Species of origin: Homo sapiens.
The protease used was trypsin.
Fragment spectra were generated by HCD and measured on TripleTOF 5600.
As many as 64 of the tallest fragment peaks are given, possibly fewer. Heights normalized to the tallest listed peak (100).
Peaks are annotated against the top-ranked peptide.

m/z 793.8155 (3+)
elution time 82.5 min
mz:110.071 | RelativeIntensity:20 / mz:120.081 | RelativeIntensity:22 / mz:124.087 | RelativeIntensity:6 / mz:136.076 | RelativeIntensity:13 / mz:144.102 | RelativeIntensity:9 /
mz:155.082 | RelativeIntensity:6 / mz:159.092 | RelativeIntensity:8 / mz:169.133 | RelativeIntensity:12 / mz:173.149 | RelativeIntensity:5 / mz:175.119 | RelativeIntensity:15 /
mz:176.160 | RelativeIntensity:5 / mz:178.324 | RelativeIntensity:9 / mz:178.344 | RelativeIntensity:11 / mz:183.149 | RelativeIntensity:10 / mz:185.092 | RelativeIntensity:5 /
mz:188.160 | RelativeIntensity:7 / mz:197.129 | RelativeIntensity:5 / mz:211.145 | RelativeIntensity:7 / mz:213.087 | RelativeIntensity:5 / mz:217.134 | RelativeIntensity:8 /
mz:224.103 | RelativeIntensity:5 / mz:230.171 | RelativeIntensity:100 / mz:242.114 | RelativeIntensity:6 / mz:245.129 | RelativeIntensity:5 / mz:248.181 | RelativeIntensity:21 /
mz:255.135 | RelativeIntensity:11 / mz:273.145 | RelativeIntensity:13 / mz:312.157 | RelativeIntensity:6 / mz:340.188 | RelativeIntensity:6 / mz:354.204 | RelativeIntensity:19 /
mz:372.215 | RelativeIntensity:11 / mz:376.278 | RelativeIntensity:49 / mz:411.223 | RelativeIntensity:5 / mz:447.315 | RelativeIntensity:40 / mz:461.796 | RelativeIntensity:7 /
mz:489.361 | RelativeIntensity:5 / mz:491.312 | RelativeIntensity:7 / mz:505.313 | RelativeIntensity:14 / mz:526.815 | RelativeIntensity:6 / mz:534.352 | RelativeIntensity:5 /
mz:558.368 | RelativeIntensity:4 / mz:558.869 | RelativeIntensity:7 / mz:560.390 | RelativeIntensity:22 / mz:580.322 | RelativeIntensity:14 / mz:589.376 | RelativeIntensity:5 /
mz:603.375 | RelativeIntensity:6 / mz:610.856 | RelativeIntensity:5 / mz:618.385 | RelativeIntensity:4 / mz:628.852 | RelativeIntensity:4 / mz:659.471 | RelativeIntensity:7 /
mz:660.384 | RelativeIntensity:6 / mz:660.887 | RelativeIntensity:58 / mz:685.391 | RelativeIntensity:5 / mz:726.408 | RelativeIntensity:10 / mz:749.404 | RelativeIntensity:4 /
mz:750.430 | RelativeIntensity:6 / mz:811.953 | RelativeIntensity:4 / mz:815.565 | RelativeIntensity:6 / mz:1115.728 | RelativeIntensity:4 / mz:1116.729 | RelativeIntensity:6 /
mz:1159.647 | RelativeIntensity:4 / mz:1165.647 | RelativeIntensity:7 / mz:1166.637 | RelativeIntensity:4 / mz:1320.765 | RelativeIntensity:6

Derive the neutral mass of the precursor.
2378.425 Da; that is (m/z − 1.00728) times 3.

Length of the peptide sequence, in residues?
16 residues.

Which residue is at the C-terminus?
K = lysine.

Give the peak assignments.
y1 +K(tmt): 376.278
y2 +A: 447.315
y4 +VL: 659.471
y6 +GV: 815.565
b4^2+: 461.796
b5^2+ +S: 505.313
b7^2+ +PV: 603.375
b8 +D: 1320.765
b8^2+: 660.887
b9^2+ +M: 726.408
internal PVD: 312.157
imm(F): 120.081
whole tag: 230.171

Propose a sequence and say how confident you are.
(tmt)-TK(tmt)FSSPVDMLGVVLAK(tmt) (confidence 99%)

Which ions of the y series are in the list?
y1, y2, y4 and y6.